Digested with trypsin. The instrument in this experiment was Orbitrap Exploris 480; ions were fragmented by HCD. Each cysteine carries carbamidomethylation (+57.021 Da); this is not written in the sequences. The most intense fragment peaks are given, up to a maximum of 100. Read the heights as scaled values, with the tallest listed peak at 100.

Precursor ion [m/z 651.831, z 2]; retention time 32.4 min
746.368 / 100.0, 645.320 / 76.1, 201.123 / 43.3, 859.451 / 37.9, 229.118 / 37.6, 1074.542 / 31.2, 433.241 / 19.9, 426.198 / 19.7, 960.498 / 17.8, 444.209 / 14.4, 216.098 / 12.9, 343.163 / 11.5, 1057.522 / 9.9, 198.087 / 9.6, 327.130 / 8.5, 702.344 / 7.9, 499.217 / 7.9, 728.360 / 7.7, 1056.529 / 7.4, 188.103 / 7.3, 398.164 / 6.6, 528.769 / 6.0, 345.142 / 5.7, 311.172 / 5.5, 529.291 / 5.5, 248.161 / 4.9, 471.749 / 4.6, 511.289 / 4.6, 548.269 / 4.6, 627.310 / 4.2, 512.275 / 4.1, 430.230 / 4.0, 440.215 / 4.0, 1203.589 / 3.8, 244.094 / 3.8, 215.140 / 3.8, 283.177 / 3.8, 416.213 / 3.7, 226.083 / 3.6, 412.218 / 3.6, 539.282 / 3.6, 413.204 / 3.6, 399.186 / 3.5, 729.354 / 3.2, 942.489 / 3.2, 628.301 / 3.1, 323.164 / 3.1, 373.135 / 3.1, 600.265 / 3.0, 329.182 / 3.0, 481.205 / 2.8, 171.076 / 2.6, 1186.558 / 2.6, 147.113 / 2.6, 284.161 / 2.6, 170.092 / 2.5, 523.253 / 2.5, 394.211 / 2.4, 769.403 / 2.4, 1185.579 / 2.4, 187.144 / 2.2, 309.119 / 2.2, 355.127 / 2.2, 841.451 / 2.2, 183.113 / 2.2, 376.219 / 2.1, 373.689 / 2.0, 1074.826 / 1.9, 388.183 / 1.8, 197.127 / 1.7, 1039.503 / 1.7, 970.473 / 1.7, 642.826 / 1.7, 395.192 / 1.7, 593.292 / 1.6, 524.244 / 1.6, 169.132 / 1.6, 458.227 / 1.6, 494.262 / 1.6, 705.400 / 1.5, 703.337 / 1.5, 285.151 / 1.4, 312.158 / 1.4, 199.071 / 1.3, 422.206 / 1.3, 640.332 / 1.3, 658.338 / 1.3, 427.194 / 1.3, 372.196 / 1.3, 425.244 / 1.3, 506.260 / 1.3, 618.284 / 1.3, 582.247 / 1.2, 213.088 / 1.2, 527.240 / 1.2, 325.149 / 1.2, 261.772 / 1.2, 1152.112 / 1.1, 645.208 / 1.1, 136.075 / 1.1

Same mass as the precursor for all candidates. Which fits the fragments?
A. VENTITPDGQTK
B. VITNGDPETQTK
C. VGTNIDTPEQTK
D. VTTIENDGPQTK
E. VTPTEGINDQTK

A, VENTITPDGQTK. Matched b and y ions per candidate: 18 for A, 4 for B, 5 for C, 8 for D and 5 for E.

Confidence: 99%
Annotated peaks:
746.368  y7
645.320  y6
201.123  a2
859.451  y8
229.118  b2
1074.542  y10
433.241  y4
426.198  b4-H2O
960.498  y9
444.209  b4
216.098  NT internal
343.163  b3
1057.522  y10-NH3
198.087  NT-H2O internal
327.130  ENT-H2O internal
499.217  PDGQT internal
728.360  y7-H2O
1056.529  y10-H2O
188.103  NT-CO internal
398.164  PDGQ internal
528.769  y10-H2O++
345.142  ENT internal
311.172  NTI-H2O internal
248.161  y2
471.749  y9-H2O++
548.269  y5
627.310  y6-H2O
430.230  y8++
1203.589  y11
244.094  EN internal
215.140  TI internal
416.213  y4-NH3
226.083  EN-H2O internal
539.282  b5-H2O
942.489  y9-H2O
323.164  y6++
329.182  NTI internal
1186.558  y11-NH3
147.113  y1
1185.579  y11-H2O
187.144  TI-CO internal
376.219  y3
373.689  y7++
197.127  TI-H2O internal
642.826  p-H2O++
593.292  y11-H2O++
458.227  ENTI internal
640.332  b6-H2O
658.338  b6
213.088  PD internal
325.149  b3-H2O